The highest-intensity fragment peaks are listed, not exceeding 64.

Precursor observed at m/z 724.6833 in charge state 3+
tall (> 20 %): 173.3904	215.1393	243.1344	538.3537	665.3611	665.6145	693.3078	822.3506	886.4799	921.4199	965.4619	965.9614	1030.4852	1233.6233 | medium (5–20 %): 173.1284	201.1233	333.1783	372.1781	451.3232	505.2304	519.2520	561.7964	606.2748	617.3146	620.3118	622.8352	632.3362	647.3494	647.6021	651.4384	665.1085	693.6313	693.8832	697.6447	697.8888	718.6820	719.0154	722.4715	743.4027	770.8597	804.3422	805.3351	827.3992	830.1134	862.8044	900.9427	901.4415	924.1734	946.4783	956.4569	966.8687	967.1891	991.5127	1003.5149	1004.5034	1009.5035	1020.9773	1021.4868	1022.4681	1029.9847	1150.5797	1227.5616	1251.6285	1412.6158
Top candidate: IEEFLKGEGFTVESTGDADK, 99%
Elemental formula: C95H146N22O36; Theoretical neutral mass: 2171.0270 Da; Matched intensity: 65%; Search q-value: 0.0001; Protein match: Uncharacterized protein (FEAC_18280, A0A0D8FTL5); Location: 23-42; Residues the ladder does not order: G7-G9, G16-D17, A18-K20
Matched peaks:
int(TV-CO)	173.1284
int(TV)	201.1233
a2	215.1393
b2	243.1344
y3	333.1783
b3	372.1781
y5	505.2304
b4	519.2520
y6	606.2748
b11-H2O 2+	617.3146
b5	632.3362
y7	693.3078
p-H2O 3+	718.6820
p-NH3 3+	719.0154
b6-NH3	743.4027
y15 2+	770.8597
y8-H2O	804.3422
y8	822.3506
y16 2+	827.3992
y17 2+	900.9427
y17 2+ isotope	901.4415
y9	921.4199
y18-H2O 2+	956.4569
y18 2+	965.4619
y18 2+ isotope	965.9614
b9	1003.5149
y19-H2O 2+	1020.9773
y19-H2O 2+ isotope	1021.4868
y10	1022.4681
y19 2+	1029.9847
y19 2+ isotope	1030.4852
b10	1150.5797
b11-H2O	1233.6233
b11	1251.6285
y14	1412.6158

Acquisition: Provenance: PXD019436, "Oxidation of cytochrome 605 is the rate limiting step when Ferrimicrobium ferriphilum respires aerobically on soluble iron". Species sampled: Ferrimicrobium acidiphilum DSM 19497. The sample: run type: fraction series; strain: DSM 19497; material: cells; fraction: basic reverse phase fraction 09. Peptides were generated by digestion with trypsin. MS2 spectra: HCD, acquired on Orbitrap Fusion.